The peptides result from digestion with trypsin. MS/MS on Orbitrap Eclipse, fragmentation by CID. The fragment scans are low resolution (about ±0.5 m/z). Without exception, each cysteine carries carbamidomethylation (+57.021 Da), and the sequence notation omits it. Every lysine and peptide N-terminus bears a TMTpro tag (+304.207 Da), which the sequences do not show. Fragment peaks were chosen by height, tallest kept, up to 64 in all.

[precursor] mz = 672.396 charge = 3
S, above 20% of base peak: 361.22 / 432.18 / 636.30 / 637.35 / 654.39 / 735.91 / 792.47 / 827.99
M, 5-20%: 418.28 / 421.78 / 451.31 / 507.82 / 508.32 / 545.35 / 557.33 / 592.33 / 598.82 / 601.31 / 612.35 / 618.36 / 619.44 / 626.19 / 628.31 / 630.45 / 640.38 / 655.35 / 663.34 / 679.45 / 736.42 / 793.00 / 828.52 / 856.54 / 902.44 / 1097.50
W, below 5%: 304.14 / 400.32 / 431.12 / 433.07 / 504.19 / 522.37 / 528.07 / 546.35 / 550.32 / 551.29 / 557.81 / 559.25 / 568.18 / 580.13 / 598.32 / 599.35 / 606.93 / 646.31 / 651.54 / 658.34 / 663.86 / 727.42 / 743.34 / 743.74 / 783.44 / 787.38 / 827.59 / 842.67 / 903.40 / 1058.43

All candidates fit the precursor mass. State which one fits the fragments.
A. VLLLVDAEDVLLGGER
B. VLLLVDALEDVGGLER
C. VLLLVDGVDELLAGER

It is C, VLLLVDGVDELLAGER. b and y ions matched: 7 for A, 5 for B and 12 for C.

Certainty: 99%
Fragment matches:
* 304.14 = y2
* 361.22 = y3
* 432.18 = y4
* 545.35 = y5
* 658.34 = y6
* 787.38 = y7
* 902.44 = y8
* 1058.43 = y10
* 630.45 = b3
* 743.74 = b4
* 842.67 = b5
* 507.82 = b7^2
* 557.33 = b8^2
* 679.45 = b10^2
* 735.91 = b11^2
* 792.47 = b12^2
* 827.99 = b13^2
* 856.54 = b14^2
* 640.38 = y6-18
* 612.35 = b3-18
* 433.07 = y4 iso1
* 546.35 = y5 iso1
* 903.40 = y8 iso1